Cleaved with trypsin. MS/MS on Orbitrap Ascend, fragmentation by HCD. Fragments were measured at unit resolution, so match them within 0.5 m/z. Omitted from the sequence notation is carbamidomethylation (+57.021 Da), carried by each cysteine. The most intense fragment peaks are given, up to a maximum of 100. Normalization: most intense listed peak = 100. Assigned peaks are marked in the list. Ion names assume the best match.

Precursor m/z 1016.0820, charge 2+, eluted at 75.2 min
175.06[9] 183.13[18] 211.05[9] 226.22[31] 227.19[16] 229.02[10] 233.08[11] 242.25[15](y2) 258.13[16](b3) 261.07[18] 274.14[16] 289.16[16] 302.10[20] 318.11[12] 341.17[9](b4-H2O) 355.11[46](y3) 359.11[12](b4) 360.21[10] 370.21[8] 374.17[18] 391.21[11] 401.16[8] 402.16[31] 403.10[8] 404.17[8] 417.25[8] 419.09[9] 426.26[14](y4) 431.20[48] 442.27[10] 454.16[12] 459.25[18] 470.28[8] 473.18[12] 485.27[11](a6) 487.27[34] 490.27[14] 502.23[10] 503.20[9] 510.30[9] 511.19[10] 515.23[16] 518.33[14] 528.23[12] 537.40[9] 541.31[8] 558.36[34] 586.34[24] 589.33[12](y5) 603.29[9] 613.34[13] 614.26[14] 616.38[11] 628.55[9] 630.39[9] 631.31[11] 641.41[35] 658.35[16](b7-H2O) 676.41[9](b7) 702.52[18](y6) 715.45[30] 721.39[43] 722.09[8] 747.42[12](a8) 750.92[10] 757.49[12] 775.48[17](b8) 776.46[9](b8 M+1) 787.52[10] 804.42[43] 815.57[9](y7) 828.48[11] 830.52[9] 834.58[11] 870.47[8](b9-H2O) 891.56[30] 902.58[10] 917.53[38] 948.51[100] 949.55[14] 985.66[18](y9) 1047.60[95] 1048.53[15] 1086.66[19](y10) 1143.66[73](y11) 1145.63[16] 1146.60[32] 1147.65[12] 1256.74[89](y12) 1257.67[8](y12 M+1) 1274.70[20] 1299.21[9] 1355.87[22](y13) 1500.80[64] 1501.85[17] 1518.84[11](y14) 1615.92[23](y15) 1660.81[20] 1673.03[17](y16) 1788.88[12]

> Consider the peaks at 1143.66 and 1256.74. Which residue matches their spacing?
The peaks are 113.08 apart, matching leucine or isoleucine (L/I) with residue mass 113.08.

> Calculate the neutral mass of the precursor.
2030.149 Da, where the mass equals 2 times (m/z − 1.00728).

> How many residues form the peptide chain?
20 residues long.

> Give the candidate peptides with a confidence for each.
  TGVTGPYVLGTGLILYALSK(+8.01) 99%

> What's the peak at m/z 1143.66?
For m/z 1143.66, the assignment is y11: the last 11 residues (GTGLILYALSK), charge 1+.

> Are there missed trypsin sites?
None were missed.